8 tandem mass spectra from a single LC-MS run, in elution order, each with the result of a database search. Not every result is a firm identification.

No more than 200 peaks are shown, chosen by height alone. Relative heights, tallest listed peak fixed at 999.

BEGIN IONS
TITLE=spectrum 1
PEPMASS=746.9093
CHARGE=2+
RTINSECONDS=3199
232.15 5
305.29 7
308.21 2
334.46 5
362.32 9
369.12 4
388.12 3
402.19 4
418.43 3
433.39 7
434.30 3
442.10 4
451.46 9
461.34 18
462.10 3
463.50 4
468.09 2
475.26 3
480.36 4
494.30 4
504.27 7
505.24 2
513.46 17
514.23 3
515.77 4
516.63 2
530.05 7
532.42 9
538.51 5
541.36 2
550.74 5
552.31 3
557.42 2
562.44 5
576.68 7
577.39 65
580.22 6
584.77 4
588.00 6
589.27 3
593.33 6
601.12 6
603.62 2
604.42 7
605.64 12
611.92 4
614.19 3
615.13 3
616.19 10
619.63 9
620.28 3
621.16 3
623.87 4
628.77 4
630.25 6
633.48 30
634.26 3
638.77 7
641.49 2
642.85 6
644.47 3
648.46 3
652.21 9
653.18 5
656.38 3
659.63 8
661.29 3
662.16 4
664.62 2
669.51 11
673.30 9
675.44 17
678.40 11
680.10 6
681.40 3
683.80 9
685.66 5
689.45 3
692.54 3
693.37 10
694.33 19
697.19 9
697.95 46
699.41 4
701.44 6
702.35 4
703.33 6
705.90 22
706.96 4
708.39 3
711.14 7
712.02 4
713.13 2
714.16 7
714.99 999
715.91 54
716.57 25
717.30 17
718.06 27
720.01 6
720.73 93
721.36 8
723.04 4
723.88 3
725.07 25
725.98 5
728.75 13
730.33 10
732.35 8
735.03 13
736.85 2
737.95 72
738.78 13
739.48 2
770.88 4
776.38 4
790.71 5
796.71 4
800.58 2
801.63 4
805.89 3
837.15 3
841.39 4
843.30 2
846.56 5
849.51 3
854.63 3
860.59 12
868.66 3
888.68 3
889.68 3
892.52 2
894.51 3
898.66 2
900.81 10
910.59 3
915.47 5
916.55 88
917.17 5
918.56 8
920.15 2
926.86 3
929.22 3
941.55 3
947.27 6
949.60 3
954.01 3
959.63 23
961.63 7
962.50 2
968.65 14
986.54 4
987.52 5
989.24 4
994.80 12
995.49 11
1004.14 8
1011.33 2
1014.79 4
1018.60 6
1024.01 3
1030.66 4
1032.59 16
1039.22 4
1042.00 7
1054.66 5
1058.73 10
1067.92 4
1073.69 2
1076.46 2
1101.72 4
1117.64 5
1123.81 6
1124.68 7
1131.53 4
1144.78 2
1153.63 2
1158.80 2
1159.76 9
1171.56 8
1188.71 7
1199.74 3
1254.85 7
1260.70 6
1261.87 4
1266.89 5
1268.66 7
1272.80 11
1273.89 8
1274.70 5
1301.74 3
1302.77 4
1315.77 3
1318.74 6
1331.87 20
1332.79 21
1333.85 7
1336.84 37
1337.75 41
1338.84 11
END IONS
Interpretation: (tmtpro)-GVATPADAALM(ox)R
Reliability: medium
Peaks accounted for: [(577.39, "y5"), (633.48, "b4"), (737.95, "prec-H2O 2+"), (916.55, "b7"), (959.63, "a8")]

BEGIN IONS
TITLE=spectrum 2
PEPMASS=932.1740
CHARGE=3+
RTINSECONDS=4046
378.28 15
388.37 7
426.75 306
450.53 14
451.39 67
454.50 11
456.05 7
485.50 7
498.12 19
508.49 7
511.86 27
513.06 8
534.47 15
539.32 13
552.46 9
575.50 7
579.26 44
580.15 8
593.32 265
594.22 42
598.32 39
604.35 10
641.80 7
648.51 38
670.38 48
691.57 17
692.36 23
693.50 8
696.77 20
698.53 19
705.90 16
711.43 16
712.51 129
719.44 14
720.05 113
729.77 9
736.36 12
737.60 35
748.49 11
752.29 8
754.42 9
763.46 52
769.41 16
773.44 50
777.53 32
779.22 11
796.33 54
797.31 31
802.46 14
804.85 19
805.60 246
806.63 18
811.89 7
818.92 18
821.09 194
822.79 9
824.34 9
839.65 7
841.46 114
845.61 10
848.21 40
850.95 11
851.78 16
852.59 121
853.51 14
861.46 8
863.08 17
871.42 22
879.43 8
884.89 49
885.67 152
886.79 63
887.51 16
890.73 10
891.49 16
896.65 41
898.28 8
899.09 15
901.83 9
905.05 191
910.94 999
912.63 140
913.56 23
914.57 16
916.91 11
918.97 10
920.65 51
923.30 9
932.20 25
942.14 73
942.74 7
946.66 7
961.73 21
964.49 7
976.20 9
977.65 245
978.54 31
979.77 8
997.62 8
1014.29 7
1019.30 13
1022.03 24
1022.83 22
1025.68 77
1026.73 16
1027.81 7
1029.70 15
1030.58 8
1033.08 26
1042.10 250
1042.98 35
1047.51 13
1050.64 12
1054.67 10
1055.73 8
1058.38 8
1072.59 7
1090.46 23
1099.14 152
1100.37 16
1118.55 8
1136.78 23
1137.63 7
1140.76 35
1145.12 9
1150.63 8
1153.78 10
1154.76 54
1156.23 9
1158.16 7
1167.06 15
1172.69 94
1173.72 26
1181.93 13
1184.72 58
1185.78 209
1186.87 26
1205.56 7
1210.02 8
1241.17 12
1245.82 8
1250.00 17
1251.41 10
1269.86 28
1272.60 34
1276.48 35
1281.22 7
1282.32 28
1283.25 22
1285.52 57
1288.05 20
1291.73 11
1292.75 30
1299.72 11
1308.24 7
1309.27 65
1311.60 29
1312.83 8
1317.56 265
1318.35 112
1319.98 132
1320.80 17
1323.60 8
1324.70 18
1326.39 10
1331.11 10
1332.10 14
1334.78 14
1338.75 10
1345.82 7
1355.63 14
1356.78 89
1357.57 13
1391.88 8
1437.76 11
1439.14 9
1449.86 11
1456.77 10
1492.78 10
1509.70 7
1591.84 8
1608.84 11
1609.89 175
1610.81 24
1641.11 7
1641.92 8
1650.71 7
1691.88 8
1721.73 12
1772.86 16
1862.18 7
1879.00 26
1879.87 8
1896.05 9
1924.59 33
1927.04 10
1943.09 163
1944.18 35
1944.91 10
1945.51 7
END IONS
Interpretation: (tmtpro)-K(tmtpro)N(deam)GLYPGVSDELAENM(ox)K(tmtpro)
Reliability: high
Mods: a TMTpro tag on the N-terminus, a TMTpro tag on K1, deamidation on N2, oxidation on M16 and a TMTpro tag on K17
Molecular formula: C104[13C]21H203N23[15N]6O39S
Peaks accounted for: [(426.75, "b2 2+"), (451.39, "y1"), (593.32, "b5 2+"), (598.32, "y2"), (712.51, "y3"), (720.05, "b8 2+"), (737.60, "b1"), (763.46, "b9 2+"), (805.60, "y12 2+"), (821.09, "b10 2+"), (841.46, "y4"), (852.59, "b2"), (853.51, "b2 isotope"), (885.67, "b11 2+"), (912.63, "y5"), (913.56, "y5 isotope"), (942.14, "b12 2+"), (977.65, "b13 2+"), (1025.68, "y6"), (1026.73, "y6 isotope"), (1042.10, "b14 2+"), (1099.14, "b15 2+"), (1136.78, "y7-H2O"), (1137.63, "y7-H2O isotope"), (1154.76, "y7"), (1172.69, "b16 2+"), (1185.78, "b5"), (1186.87, "b5 isotope"), (1269.86, "y8"), (1356.78, "y9"), (1609.89, "y12"), (1610.81, "y12 isotope"), (1943.09, "y15"), (1944.18, "y15 isotope")]

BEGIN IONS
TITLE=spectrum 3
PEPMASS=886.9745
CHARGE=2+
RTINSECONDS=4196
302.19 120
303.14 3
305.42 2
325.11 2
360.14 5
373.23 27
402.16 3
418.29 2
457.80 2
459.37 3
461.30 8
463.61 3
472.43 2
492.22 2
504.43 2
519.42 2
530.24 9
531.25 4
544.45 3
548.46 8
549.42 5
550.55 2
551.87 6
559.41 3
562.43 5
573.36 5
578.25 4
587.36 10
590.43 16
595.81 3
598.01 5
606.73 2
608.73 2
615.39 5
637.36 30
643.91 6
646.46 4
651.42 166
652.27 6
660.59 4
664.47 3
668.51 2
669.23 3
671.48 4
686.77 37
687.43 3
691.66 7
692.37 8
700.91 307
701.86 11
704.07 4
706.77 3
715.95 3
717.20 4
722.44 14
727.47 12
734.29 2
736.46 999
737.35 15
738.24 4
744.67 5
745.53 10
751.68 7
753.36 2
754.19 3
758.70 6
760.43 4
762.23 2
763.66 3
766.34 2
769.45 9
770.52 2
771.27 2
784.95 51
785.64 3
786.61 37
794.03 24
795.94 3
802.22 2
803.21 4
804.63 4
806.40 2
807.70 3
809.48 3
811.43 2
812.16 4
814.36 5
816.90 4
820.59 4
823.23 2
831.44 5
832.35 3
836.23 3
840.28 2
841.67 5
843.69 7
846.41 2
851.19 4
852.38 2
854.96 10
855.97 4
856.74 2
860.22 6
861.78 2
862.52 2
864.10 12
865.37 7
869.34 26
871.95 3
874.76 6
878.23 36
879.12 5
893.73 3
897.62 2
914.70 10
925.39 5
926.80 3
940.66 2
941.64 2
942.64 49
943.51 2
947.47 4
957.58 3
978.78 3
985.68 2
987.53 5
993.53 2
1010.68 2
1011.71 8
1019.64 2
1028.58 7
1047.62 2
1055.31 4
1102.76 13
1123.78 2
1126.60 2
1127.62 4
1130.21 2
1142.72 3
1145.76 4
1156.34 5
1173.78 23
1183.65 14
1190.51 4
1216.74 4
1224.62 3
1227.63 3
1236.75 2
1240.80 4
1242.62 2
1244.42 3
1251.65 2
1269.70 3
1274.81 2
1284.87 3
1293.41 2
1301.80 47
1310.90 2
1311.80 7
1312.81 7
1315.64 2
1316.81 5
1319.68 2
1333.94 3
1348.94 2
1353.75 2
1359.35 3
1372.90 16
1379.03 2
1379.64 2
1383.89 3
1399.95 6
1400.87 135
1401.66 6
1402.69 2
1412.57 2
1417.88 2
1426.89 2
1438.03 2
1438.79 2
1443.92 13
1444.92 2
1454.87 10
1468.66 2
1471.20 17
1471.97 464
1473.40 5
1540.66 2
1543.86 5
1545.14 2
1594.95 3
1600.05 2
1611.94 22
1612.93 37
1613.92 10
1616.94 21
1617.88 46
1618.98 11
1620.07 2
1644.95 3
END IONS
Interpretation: (tmtpro)-REPVGVC(cam)AQVAPW
Reliability: high
Mods: a TMTpro tag on the N-terminus and carbamidomethylation on C7
Molecular formula: C73[13C]7H126N20[15N]2O21S
Peptide ends: one end was not made by the enzyme
Peaks accounted for: [(302.19, "y2"), (373.23, "y3"), (651.42, "b9 2+"), (700.91, "b10 2+"), (736.46, "b11 2+"), (784.95, "b12 2+"), (786.61, "b4"), (878.23, "prec-H2O 2+"), (942.64, "b6"), (943.51, "b6 isotope"), (1173.78, "b8"), (1301.80, "b9"), (1400.87, "b10"), (1471.97, "b11")]

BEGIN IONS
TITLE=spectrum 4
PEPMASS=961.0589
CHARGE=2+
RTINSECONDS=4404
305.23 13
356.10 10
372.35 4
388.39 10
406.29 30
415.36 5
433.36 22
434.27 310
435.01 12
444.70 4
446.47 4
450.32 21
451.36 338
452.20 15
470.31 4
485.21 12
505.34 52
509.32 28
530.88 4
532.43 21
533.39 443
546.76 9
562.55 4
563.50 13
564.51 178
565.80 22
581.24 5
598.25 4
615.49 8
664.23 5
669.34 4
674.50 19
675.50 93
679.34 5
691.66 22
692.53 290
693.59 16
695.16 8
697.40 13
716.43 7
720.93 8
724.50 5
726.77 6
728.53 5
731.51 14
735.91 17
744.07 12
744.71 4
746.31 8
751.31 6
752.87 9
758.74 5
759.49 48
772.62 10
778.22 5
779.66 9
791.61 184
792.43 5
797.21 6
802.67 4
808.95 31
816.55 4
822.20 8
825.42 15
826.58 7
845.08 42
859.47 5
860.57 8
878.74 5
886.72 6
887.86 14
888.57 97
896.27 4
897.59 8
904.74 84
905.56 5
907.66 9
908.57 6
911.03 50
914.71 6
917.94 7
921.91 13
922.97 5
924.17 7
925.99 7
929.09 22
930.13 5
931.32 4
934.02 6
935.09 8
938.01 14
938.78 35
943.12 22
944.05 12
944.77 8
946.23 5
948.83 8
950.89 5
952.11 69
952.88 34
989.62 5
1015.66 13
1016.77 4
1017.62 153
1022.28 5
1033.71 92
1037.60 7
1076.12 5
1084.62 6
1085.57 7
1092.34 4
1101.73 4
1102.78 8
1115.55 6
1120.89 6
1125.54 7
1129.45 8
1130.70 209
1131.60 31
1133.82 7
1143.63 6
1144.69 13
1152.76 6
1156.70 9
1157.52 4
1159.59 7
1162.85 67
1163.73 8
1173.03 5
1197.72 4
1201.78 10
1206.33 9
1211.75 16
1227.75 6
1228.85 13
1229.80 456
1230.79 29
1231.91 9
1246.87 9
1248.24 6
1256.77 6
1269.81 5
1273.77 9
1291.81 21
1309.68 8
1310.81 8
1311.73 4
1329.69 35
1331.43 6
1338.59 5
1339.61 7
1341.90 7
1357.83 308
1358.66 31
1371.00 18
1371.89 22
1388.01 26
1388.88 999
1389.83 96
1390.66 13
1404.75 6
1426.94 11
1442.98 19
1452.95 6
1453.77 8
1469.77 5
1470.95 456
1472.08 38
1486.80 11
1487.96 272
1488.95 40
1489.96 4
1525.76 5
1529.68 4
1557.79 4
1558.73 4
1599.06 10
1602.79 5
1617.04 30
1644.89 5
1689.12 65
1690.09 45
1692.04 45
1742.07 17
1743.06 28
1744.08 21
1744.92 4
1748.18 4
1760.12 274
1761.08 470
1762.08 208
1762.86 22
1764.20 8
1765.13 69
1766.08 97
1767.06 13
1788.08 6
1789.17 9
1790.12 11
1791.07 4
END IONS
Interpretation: (tmtpro)-EVPEEEIVQIK(tmtpro)
Reliability: high
Mods: a TMTpro tag on the N-terminus and a TMTpro tag on K11
Molecular formula: C74[13C]14H147N15[15N]4O27
Protein: Transcription termination/antitermination protein NusG (nusG, A0A5P2AW47)
Position in protein: 148-158
Peptide ends: one end was not made by the enzyme
Peaks accounted for: [(406.29, "a1"), (433.36, "y1-H2O"), (434.27, "b1"), (451.36, "y1"), (452.20, "y1 isotope"), (505.34, "a2"), (533.39, "b2"), (564.51, "y2"), (675.50, "y3-NH3"), (692.53, "y3"), (693.59, "y3 isotope"), (759.49, "b4"), (791.61, "y4"), (792.43, "y4 isotope"), (888.57, "b5"), (904.74, "y5"), (905.56, "y5 isotope"), (952.11, "prec-H2O 2+"), (1017.62, "b6"), (1033.71, "y6"), (1130.70, "b7"), (1131.60, "b7 isotope"), (1162.85, "y7"), (1163.73, "y7 isotope"), (1229.80, "b8"), (1230.79, "b8 isotope"), (1291.81, "y8"), (1357.83, "b9"), (1358.66, "b9 isotope"), (1371.89, "y9-NH3"), (1388.88, "y9"), (1389.83, "y9 isotope"), (1470.95, "b10"), (1472.08, "b10 isotope"), (1487.96, "y10"), (1488.95, "y10 isotope")]

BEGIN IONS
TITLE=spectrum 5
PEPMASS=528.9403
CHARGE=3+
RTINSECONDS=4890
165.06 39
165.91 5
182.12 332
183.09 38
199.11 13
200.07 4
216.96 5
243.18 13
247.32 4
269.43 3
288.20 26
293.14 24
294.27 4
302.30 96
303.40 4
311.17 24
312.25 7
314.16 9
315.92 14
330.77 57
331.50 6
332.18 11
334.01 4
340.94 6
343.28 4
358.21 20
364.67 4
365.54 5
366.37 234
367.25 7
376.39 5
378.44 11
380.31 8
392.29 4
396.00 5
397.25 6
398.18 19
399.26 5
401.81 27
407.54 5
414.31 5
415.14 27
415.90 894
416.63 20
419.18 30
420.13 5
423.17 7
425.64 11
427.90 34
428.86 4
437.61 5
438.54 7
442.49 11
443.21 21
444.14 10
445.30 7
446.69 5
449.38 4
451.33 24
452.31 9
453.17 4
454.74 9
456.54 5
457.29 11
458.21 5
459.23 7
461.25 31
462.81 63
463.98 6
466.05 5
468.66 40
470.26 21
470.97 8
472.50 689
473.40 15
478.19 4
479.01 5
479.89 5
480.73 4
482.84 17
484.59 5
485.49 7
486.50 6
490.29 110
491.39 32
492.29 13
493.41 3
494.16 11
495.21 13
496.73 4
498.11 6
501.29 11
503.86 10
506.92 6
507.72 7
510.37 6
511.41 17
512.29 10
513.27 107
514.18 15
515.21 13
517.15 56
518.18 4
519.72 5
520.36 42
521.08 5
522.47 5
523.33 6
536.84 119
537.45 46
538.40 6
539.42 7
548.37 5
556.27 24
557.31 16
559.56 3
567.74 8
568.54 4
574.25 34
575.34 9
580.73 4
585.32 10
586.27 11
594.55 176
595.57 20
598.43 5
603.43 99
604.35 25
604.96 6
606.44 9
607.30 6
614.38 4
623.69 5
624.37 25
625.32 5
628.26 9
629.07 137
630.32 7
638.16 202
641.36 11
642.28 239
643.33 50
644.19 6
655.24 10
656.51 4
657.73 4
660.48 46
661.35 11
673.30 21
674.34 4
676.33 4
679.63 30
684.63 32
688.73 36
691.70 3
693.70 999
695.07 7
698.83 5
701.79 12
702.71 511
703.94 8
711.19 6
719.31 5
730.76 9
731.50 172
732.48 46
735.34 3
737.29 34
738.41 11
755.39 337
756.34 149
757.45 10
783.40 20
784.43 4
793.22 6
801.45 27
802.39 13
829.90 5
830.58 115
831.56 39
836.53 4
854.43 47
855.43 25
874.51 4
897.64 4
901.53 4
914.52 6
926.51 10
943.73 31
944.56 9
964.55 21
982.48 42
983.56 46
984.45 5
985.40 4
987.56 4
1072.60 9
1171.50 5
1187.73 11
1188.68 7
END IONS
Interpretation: (tmtpro)-NAIGAVLEDSEY
Reliability: high
Mods: a TMTpro tag on the N-terminus
Molecular formula: C63[13C]7H110N14[15N]2O25
Protein: Preprotein translocase subunit YajC (yajC, A0A5P2AY93)
Position in protein: 76-87
Peptide ends: one end was not made by the enzyme
Peaks accounted for: [(182.12, "y1"), (293.14, "y2-H2O"), (302.30, "b3 2+"), (311.17, "y2"), (366.37, "b5 2+"), (415.90, "b6 2+"), (472.50, "b7 2+"), (490.29, "b2"), (491.39, "b2 isotope"), (513.27, "y4"), (514.18, "y4 isotope"), (536.84, "b8 2+"), (594.55, "b9 2+"), (603.43, "b3"), (604.35, "b3 isotope"), (629.07, "b10-H2O 2+"), (638.16, "b10 2+"), (642.28, "y5"), (660.48, "b4"), (661.35, "b4 isotope"), (693.70, "b11-H2O 2+"), (702.71, "b11 2+"), (731.50, "b5"), (732.48, "b5 isotope"), (755.39, "y6"), (756.34, "y6 isotope"), (830.58, "b6"), (831.56, "b6 isotope"), (854.43, "y7"), (855.43, "y7 isotope"), (943.73, "b7"), (944.56, "b7 isotope"), (982.48, "y9")]

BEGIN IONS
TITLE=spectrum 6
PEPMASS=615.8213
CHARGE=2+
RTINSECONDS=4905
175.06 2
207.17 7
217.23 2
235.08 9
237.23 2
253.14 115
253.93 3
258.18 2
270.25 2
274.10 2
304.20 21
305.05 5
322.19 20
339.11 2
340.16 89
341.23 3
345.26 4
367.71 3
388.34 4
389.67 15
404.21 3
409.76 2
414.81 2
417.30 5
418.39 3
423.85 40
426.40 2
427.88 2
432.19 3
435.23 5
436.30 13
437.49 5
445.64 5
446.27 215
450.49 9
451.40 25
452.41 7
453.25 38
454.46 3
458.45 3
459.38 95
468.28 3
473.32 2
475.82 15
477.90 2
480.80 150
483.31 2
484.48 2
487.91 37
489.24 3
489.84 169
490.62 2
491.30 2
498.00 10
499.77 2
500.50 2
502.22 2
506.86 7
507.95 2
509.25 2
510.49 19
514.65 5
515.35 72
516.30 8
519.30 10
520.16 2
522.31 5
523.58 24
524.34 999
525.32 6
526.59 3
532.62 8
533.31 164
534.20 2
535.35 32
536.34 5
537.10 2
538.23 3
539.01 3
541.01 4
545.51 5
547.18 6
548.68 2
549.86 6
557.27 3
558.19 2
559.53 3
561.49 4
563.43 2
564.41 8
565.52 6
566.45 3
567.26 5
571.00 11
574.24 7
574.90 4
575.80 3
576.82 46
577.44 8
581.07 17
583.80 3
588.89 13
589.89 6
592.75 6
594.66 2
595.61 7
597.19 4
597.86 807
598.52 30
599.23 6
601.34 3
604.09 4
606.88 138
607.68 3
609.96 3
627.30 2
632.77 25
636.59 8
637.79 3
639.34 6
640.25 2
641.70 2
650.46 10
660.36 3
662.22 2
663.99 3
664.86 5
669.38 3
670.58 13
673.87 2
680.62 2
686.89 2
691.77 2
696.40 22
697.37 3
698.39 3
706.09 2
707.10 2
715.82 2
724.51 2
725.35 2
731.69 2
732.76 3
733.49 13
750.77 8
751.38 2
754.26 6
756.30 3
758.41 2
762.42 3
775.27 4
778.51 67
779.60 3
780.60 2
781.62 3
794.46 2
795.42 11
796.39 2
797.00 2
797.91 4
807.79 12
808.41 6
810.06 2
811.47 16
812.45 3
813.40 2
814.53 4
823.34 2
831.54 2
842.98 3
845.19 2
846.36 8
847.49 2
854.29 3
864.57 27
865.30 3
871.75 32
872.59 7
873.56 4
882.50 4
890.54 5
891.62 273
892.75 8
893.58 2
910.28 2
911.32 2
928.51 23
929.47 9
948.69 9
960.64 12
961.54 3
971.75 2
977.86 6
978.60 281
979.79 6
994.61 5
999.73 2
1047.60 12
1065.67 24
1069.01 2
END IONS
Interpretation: (tmtpro)-MVDQLSSF
Reliability: high
Mods: a TMTpro tag on the N-terminus
Molecular formula: C48[13C]7H88N10[15N]2O17S
Peptide ends: one end was not made by the enzyme
Peaks accounted for: [(253.14, "y2"), (340.16, "y3"), (453.25, "y4"), (535.35, "b2"), (536.34, "b2 isotope"), (606.88, "prec-H2O 2+"), (696.40, "y6"), (697.37, "y6 isotope"), (778.51, "b4"), (779.60, "b4 isotope"), (891.62, "b5"), (892.75, "b5 isotope"), (978.60, "b6"), (979.79, "b6 isotope"), (1065.67, "b7")]

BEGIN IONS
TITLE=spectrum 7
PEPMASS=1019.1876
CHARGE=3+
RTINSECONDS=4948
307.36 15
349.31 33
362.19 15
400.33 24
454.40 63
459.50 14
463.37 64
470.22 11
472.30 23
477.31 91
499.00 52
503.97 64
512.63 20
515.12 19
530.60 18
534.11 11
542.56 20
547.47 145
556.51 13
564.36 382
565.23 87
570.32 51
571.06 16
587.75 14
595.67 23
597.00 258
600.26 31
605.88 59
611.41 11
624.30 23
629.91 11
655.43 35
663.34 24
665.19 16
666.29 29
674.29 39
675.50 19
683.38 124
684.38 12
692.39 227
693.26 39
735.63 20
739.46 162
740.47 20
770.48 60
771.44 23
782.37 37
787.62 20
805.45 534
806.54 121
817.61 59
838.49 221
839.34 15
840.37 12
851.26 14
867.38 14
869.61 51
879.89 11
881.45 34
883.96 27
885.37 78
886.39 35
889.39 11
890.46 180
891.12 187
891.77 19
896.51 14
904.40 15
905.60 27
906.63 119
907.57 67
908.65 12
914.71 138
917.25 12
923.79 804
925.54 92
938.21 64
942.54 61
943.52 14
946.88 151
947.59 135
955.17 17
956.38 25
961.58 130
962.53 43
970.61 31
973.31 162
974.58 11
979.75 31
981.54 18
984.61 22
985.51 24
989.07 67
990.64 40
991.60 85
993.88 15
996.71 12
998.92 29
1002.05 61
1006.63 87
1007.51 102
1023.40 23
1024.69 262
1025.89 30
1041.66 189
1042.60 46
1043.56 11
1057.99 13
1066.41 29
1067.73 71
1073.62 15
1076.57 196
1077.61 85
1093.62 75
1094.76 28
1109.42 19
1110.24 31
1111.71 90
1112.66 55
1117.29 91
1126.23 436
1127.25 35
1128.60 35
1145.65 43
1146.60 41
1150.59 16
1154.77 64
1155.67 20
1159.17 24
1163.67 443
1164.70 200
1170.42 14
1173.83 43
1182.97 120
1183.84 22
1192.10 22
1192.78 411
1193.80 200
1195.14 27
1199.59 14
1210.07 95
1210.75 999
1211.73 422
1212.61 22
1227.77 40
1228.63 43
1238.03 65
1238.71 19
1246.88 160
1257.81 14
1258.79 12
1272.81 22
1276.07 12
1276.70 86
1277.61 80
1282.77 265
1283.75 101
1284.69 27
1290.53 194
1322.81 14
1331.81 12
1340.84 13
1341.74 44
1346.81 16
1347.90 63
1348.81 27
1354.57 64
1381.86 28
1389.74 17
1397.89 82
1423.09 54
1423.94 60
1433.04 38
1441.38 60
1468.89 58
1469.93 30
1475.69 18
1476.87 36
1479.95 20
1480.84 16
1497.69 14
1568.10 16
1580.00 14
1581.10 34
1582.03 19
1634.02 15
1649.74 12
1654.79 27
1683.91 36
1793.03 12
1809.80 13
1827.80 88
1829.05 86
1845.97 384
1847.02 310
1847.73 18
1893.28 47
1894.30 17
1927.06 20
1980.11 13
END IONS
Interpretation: (tmtpro)-ATFDVSVSVPDGTQAISN(deam)GVLQSQSSR
Reliability: fairly high
Mods: a TMTpro tag on the N-terminus and deamidation on N18
Molecular formula: C123[13C]7H212N34[15N]2O48
Protein: Aminopeptidase N (DEJ46_06865, A0A5P2APP7)
Position in protein: 174-200
Peaks accounted for: [(349.31, "y3"), (477.31, "y4"), (564.36, "y5"), (565.23, "y5 isotope"), (692.39, "y6"), (693.26, "y6 isotope"), (739.46, "b4"), (740.47, "b4 isotope"), (805.45, "y7"), (806.54, "y7 isotope"), (817.61, "y16 2+"), (838.49, "b5"), (839.34, "b5 isotope"), (890.46, "b15 2+"), (914.71, "y18-H2O 2+"), (923.79, "y18 2+"), (925.54, "b6"), (946.88, "b16 2+"), (961.58, "y9"), (962.53, "y9 isotope"), (973.31, "y19 2+"), (990.64, "b17 2+"), (1006.63, "b7-H2O"), (1024.69, "b7"), (1025.89, "b7 isotope"), (1076.57, "y10"), (1077.61, "y10 isotope"), (1093.62, "b8-H2O"), (1094.76, "b8-H2O isotope"), (1111.71, "b8"), (1112.66, "b8 isotope"), (1117.29, "b20-H2O 2+"), (1126.23, "b20 2+"), (1145.65, "y11-H2O"), (1159.17, "y23 2+"), (1163.67, "y11"), (1164.70, "y11 isotope"), (1182.97, "b21 2+"), (1192.78, "b9-H2O"), (1193.80, "b9-H2O isotope"), (1210.75, "b9"), (1211.73, "b9 isotope"), (1246.88, "b22 2+"), (1276.70, "y12"), (1277.61, "y12 isotope"), (1290.53, "y25 2+ or b23 2+"), (1347.90, "y13"), (1348.81, "y13 isotope"), (1397.89, "b25 2+"), (1441.38, "b26 2+"), (1479.95, "b12"), (1480.84, "b12 isotope"), (1845.97, "y18"), (1847.02, "y18 isotope"), (1927.06, "y19-H2O")]

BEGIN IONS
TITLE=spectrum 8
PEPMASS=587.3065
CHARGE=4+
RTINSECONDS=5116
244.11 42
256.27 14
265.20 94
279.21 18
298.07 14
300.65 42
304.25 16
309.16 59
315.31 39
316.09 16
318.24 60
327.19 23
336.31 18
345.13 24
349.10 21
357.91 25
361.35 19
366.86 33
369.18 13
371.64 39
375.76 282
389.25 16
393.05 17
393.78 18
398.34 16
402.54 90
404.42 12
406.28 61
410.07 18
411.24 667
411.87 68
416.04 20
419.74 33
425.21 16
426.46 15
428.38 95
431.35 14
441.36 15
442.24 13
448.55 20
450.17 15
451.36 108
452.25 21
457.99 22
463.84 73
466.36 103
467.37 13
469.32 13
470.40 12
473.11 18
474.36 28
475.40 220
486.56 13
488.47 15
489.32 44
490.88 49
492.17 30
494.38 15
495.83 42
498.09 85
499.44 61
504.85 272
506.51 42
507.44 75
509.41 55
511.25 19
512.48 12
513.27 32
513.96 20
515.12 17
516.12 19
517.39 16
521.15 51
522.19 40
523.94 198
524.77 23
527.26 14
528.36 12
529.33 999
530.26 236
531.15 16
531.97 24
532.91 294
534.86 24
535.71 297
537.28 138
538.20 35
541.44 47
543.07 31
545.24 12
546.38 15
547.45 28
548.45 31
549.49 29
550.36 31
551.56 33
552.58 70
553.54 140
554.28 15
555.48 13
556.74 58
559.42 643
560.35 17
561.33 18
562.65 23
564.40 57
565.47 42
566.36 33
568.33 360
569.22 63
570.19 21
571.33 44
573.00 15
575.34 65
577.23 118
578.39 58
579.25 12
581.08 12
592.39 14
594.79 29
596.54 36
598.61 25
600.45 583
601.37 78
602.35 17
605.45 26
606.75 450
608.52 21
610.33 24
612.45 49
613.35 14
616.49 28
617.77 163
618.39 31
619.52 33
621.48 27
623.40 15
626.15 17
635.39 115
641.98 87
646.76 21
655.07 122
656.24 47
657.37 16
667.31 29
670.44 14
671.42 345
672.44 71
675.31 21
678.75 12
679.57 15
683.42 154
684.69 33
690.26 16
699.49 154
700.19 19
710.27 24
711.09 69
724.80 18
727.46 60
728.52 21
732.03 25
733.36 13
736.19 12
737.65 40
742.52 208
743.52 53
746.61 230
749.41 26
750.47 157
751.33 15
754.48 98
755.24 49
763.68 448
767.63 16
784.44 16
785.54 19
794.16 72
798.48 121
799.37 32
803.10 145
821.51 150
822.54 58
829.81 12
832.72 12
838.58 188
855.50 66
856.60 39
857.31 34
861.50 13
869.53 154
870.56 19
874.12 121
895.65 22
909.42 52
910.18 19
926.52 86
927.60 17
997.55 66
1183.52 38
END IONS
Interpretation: (tmtpro)-TTQDAQDAVDAALAAAPAWR
Reliability: high
Mods: a TMTpro tag on the N-terminus
Molecular formula: C95[13C]7H161N27[15N]2O34
Protein: L-glutamate gamma-semialdehyde dehydrogenase (pruA, A0A5P2APZ4)
Position in protein: 77-96
Peptide ends: one end was not made by the enzyme
Peaks accounted for: [(265.20, "y4 2+"), (375.76, "b4 2+"), (406.28, "b1"), (411.24, "b5 2+"), (428.38, "y8 2+"), (489.32, "b2-H2O"), (507.44, "b2"), (529.33, "y4"), (530.26, "y4 isotope"), (568.33, "b8 2+"), (600.45, "y5"), (601.37, "y5 isotope"), (606.75, "y12 2+"), (635.39, "b3"), (641.98, "y13 2+"), (671.42, "y6"), (672.44, "y6 isotope"), (699.49, "y14 2+"), (742.52, "y7"), (743.52, "y7 isotope"), (746.61, "b12 2+"), (750.47, "b4"), (751.33, "b4 isotope"), (754.48, "y15-H2O 2+"), (763.68, "y15 2+"), (803.10, "b13 2+"), (821.51, "b5"), (822.54, "b5 isotope"), (838.58, "b14 2+ or y8-NH3"), (855.50, "y8"), (874.12, "b15 2+"), (926.52, "y9"), (927.60, "y9 isotope"), (997.55, "y10")]

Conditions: Species of origin: Streptomyces venezuelae. Conditions of this sample: strain: NRRL B-65442; material: mycelium from agar colonies; time: 5 days; mixed channels: wild type and mtrA deletion, each on MYM agar and R2YE agar; genome: NZ_CP018074.1. Cleavage enzyme: trypsin. Acquired on Orbitrap Eclipse with CID. Low-resolution MS/MS; allow 0.5 m/z on fragment masses.